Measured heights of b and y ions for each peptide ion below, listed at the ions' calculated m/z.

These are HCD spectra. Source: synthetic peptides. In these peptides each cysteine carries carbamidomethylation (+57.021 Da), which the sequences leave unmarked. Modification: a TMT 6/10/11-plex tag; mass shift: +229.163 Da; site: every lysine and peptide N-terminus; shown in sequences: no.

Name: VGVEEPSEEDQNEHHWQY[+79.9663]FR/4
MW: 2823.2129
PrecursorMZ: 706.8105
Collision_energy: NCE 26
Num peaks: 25
386.260 4 b2
485.328 22 b3
508.711 2 y6^2+
547.219 1 y11^3+
565.217 1 y3
577.240 2 y7^2+
590.234 2 y12^3+
614.371 35 b4
633.248 3 y13^3+
641.761 1 y8^2+
693.276 3 y4
694.609 100 y15^3+
698.783 4 y9^2+
737.624 2 y16^3+
743.414 66 b5
762.812 2 y10^2+
820.326 12 y11^2+
879.355 2 y5
884.847 11 y12^2+
927.498 2 b7
949.368 9 y13^2+
992.884 17 y14^2+
1016.414 1 y6
1041.411 25 y15^2+
1056.541 1 b8

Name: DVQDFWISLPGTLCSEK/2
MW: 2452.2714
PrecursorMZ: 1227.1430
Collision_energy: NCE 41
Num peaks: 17
345.197 61 b1
376.276 23 y1
444.266 23 b2
505.318 7 y2
572.324 18 b3
592.350 12 y3
687.351 100 b4
752.381 13 y4
834.419 35 b5
865.465 5 y5
966.513 3 y6
1020.499 16 b6
1023.534 2 y7
1120.587 19 y8
1133.583 5 b7
1220.615 3 b8
1320.703 2 y10

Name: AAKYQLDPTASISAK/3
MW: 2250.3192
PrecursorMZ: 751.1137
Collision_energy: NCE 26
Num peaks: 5
534.345 12 y3
567.358 6 b6^2+
624.871 100 b7^2+
759.440 6 b10^2+
1003.599 24 y8

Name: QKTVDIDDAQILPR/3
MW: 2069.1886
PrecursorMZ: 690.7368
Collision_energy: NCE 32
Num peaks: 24
175.119 7 y1
272.172 12 y2
385.256 5 y3
408.771 14 b3^2+
458.305 21 b4^2+
498.340 5 y4
515.818 100 b5^2+
572.361 10 b6^2+
626.398 5 y5
629.874 33 b7^2+
687.387 63 b8^2+
697.436 42 y6
722.906 18 b9^2+
786.935 52 b10^2+
812.462 23 y7
843.477 18 b11^2+
856.991 10 y13^2+
900.019 6 b12^2+
927.489 10 y8
1030.630 1 b5
1040.573 31 y9
1155.600 14 y10
1254.669 3 y11
1355.717 4 y12

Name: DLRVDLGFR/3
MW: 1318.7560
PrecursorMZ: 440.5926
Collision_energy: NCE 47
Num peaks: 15
175.119 57 y1
307.695 18 b3^2+
322.187 6 y2
345.197 100 b1
357.229 3 b4^2+
379.209 20 y3
414.742 48 b5^2+
431.748 1 y7^2+
458.281 22 b2
471.285 2 b6^2+
488.290 14 y8^2+
492.293 56 y4
499.795 4 b7^2+
607.320 17 y5
706.388 11 y6

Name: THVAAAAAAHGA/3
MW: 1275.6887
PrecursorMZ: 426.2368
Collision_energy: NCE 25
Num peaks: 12
234.642 18 b2^2+
284.135 18 y3
284.176 55 b3^2+
319.695 73 b4^2+
355.213 45 b5^2+
390.732 27 b6^2+
461.769 18 b8^2+
468.277 100 b2
497.247 18 y6
568.284 18 y7
639.321 36 y8
710.358 27 y9

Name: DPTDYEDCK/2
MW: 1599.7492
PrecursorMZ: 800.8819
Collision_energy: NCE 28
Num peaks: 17
345.197 100 b1
376.276 8 y1
442.250 2 b2
536.306 65 y2
543.298 5 b3
628.787 12 y8^2+
651.333 11 y3
658.325 63 b4
780.376 9 y4
821.388 4 b5
943.439 47 y5
950.430 7 b6
1058.466 4 y6
1065.457 34 b7
1159.514 2 y7
1225.488 2 b8
1256.567 42 y8

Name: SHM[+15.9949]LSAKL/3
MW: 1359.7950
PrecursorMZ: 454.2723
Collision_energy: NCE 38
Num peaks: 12
132.102 4 y1
227.634 41 b2^2+
301.152 53 b3^2+
317.202 13 b1
357.694 3 b4^2+
401.210 5 b5^2+
454.261 100 b2
489.360 24 y2
560.397 27 y3
601.297 7 b3
647.429 49 y4
760.513 13 y5

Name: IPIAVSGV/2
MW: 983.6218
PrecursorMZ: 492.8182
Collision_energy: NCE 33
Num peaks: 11
118.086 15 y1
175.108 26 y2
262.140 21 y3
343.254 37 b1
361.208 1 y4
440.307 2 b2
553.391 27 b3
624.428 100 b4
723.497 36 b5
810.529 12 b6
867.550 7 b7

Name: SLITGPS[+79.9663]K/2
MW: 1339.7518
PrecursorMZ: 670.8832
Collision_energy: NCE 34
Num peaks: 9
317.202 50 b1
376.276 100 y1
430.286 99 b2
543.370 92 b3
644.418 51 b4
697.348 7 y4
701.440 49 b5
798.396 5 y5
965.491 7 b7

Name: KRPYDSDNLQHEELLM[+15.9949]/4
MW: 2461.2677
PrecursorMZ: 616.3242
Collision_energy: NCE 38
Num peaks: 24
166.053 100 y1
279.137 15 y2
294.218 2 b1^2+
372.268 7 b2^2+
373.562 7 b5^3+
440.915 10 b7^3+
478.930 18 b8^3+
502.326 1 b4^2+
516.624 10 b9^3+
559.310 16 b10^3+
559.840 30 b5^2+
587.428 2 b1
603.356 3 b6^2+
604.997 20 b11^3+
648.011 45 b12^3+
660.869 45 b7^2+
691.025 36 b13^3+
717.891 54 b8^2+
728.720 4 b14^3+
766.415 4 b15^3+
774.433 33 b9^2+
838.462 90 b10^2+
906.992 3 b11^2+
1547.858 1 b9

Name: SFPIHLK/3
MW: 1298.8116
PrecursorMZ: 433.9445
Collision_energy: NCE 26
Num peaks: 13
313.713 77 y3^2+
317.202 3 b1
376.276 57 y1
406.237 51 b5^2+
418.781 3 y5^2+
462.779 7 b6^2+
464.271 60 b2
489.360 100 y2
561.323 6 b3
626.419 29 y3
674.407 81 b4
739.503 2 y4
811.466 1 b5